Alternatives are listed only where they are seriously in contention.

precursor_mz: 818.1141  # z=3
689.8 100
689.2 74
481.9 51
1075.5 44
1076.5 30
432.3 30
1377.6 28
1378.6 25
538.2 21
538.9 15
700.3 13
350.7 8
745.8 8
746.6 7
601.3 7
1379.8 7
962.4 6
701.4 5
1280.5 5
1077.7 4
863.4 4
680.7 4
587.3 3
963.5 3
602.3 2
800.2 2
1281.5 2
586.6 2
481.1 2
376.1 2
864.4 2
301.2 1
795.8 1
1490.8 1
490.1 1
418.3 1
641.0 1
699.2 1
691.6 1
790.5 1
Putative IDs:
1. (+304.21)-APQVYVLPPPEEEM(+15.99)TK(+304.21), 0.99
Modifications: a TMTpro tag on the N-terminus, oxidation on M14 and a TMTpro tag on K16; Elemental formula: C99[13C]14H180N20[15N]4O33S; Calculated mass: 2451.3216 Da; Error: -0.5 ppm; Share of listed intensity explained: 74%; Order not shown by the fragments: A1-Q3, P9-K16
Assignments: 1280.5 -> y8+ | 1377.6 -> y9+ | 689.8 -> y9++ | 1490.8 -> y10+ | 745.8 -> y10++ | 601.3 -> b3+ | 700.3 -> b4+ | 863.4 -> b5+ | 432.3 -> b5++ | 962.4 -> b6+ | 481.9 -> b6++ | 1075.5 -> b7+ | 538.2 -> b7++ | 587.3 -> b8++ | 602.3 -> b3+ 13C | 701.4 -> b4+ 13C | 864.4 -> b5+ 13C | 963.5 -> b6+ 13C | 1076.5 -> b7+ 13C | 1281.5 -> y8+ 13C | 1378.6 -> y9+ 13C

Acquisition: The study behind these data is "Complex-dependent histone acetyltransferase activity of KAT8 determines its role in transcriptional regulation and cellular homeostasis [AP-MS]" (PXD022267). Source organism: Homo sapiens. Digestion protease: trypsin. Spectra were recorded on Orbitrap Fusion Lumos using CID fragmentation. Low-resolution MS/MS; allow 0.5 m/z on fragment masses.